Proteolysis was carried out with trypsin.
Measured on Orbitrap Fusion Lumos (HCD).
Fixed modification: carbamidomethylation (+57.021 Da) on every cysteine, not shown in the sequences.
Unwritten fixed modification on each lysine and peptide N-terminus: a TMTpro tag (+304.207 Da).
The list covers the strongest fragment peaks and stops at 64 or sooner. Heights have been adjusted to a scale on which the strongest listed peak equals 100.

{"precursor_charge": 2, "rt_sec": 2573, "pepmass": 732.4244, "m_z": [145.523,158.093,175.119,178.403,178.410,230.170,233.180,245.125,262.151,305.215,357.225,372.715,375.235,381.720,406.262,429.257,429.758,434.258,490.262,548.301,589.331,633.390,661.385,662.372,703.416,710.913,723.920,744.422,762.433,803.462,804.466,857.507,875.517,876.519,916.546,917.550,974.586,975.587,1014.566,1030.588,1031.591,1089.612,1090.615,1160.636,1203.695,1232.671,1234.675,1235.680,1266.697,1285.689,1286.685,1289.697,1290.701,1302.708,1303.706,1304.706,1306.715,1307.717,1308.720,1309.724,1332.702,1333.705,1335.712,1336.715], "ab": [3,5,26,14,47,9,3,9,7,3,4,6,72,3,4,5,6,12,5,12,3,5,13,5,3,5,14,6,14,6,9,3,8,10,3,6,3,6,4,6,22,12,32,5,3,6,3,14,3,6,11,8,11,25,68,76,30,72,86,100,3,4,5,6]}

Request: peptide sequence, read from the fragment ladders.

A precursor at m/z 732.4244 with charge 2+ means a neutral mass of 1462.834 Da.

y ions, from the C-terminus, starting at water plus a proton (19.018):
y1 175.119: +156.101 = R
y2 262.151: +87.032 = S
y3 375.235: +113.084 = L/I
y4 490.262: +115.027 = D
y5 589.331: +99.069 = V
y7 803.462: +214.131 = a gap that may be L/I + T (this step gives no order)
y8 916.546: +113.084 = L/I
y9 1030.588: +114.042 = N
Delta mass, final y ion to intact peptide (MH+): 433.25 = E with the terminal +304.21

The b ions, taken from the N-terminus, build up from a proton (1.007):
b1 434.258: +433.251 = E with the terminal +304.21
b2 548.301: +114.043 = N
b3 661.385: +113.084 = L/I
b4 762.433: +101.048 = T
b5 875.517: +113.084 = L/I
b6 974.586: +99.069 = V
b7 1089.612: +115.026 = D
From the last b ion to the whole peptide (MH+ - H2O): 356.22 = a gap of unknown composition

The sequence assigned to this spectrum is ENITIVDISR, and its computed mass is 1462.832 Da. The masses do not tell L from I, so that choice is not read from the ladders.

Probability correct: 0.99
Annotated peaks: y3 375.235 | y1 175.119 | b4 762.433 | b3 661.385 | b2 548.301 | b1 434.258 | b7 1089.612 | y2-17 245.125 | b5 875.517 | y2 262.151 | y7 803.462 | y9 1030.588 | b4-18 744.422 | a3 633.390 | y4 490.262 | y1-17 158.093 | y3-18 357.225 | a1 406.262 | intact tag 305.215 | b5-18 857.507 | b6 974.586 | y5 589.331 | y8 916.546